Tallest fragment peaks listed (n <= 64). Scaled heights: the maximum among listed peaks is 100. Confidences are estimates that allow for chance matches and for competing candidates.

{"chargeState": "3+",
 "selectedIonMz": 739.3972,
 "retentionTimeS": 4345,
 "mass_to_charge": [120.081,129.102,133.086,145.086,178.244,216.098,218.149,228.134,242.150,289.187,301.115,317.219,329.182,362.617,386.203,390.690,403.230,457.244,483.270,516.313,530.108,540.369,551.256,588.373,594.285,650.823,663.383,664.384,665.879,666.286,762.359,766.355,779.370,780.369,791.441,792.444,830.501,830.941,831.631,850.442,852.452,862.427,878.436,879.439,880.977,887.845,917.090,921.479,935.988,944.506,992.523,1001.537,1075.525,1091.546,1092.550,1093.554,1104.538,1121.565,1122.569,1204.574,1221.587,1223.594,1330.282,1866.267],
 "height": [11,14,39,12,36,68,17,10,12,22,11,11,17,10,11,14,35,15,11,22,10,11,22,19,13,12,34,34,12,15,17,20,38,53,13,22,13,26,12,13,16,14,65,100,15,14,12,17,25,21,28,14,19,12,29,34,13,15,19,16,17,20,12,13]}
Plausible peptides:
#1 SQIQVTDNKDGTVELVATLGK - 90%
PTMs: none
Precursor error: +0.1 ppm
Bonds covered: 8 of 20
Residues whose order the peaks leave open: S1-Q2, T6-N8, K9-V13, E14-L15, V16-T18, L19-K21
Fragment assignments:
* 317.219 = y3
* 588.373 = y6
* 830.501 = y8
* 665.879 = y13^2
* 830.941 = y16^2
* 944.506 = y18^2
* 216.098 = b2
* 329.182 = b3
* 457.244 = b4
* 129.102 = y1-18
* 935.988 = y18-17^2

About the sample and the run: Proteins were subjected to digestion with trypsin.